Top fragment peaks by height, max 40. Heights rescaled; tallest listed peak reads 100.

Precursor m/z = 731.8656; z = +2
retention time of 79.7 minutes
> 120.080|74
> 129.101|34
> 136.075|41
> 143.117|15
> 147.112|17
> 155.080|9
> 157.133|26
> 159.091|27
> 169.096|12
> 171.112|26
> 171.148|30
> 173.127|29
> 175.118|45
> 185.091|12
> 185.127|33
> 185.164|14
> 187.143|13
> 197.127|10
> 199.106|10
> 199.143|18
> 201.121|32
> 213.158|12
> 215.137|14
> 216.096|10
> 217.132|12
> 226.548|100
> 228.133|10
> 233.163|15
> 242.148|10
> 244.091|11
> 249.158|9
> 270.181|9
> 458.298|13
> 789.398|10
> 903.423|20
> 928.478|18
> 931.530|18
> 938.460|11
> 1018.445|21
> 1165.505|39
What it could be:
#1 ALIFDSVYDTYR | highly likely, 90%
Calculated mass: 1461.7140 Da | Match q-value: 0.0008 | Precursor neutral mass: 1461.717 Da | Stretches of unproven order: A1-L2, S6-Y11
Assignments:
imm. F	120.080
imm. Y	136.075
a2	157.133
y1	175.118
b2	185.127
y7	903.423
y8	1018.445
y9	1165.505

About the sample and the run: Sample conditions: material: tomb wall material. The sample was digested using trypsin. Instrument used: Orbitrap Exploris 480.